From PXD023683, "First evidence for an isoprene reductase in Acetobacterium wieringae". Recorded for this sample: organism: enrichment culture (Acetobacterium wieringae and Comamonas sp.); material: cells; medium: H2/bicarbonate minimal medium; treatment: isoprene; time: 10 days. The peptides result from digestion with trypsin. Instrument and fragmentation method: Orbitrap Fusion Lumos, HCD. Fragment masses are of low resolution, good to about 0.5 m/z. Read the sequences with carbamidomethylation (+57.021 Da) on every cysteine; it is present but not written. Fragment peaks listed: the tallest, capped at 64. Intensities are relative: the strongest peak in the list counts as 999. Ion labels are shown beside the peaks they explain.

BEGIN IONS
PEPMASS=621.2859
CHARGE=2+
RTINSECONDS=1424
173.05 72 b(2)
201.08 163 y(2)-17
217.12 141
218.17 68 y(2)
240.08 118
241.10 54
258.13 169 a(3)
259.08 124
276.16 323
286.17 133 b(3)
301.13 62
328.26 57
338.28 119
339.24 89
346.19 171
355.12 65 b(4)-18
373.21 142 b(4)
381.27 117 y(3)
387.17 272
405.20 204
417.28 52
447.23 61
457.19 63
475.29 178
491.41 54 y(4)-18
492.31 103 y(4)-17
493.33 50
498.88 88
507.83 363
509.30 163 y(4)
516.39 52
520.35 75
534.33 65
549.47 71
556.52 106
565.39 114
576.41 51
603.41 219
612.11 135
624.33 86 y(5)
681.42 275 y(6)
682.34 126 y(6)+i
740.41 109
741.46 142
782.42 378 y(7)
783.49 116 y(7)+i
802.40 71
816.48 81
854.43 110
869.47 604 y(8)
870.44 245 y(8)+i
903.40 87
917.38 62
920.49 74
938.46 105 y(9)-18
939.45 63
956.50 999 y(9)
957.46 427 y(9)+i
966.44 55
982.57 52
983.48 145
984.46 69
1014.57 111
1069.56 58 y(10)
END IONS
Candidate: GDISSTGDQYAK [99%]
Modifications: none | Molecular formula: C51H80N14O22 | Precursor mass error: +0.1 ppm | Bond coverage: 9 of 11 | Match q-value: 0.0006 | Order taken from the database: G1-D2, A11-K12